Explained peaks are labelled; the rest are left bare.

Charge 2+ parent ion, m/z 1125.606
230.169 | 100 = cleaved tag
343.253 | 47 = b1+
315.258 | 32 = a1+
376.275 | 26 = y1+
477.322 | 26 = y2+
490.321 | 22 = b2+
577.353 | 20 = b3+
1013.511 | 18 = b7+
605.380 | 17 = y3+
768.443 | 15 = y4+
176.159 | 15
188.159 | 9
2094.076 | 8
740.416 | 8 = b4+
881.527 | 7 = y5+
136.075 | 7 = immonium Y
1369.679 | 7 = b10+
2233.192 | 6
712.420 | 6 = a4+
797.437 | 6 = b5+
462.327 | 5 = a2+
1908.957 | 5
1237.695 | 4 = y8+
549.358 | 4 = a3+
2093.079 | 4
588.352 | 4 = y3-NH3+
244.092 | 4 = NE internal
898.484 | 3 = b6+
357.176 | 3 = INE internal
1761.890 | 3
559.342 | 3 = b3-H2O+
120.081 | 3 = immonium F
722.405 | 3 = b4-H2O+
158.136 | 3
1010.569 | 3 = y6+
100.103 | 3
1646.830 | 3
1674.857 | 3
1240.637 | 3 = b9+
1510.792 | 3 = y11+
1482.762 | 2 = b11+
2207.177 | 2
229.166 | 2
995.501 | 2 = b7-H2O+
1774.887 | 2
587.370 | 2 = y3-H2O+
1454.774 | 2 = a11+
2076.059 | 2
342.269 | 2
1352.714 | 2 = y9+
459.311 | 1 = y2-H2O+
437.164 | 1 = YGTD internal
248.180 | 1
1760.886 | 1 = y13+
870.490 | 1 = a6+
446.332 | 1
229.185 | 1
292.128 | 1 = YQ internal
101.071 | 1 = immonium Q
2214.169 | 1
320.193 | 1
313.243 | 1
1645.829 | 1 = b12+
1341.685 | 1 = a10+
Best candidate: [+229.1629]-IFSYGTDINELYQTK[+229.1629]
Certainty: near certain, 99%
Elemental formula: C98[13C]8H162N20[15N]2O31; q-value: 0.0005; From protein: Uncharacterized protein (NEMVEDRAFT_v1g114899, A7SE54); Protein positions: 62-76; Observed mass: 2249.197 Da

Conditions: Source species: Nematostella vectensis. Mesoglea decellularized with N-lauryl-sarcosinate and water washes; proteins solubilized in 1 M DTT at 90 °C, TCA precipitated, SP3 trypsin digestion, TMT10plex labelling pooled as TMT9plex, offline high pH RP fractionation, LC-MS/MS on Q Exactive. Sample details: material: decellularized mesoglea (extracellular matrix). The peptides come from proteins digested with trypsin. Instrument | Q Exactive.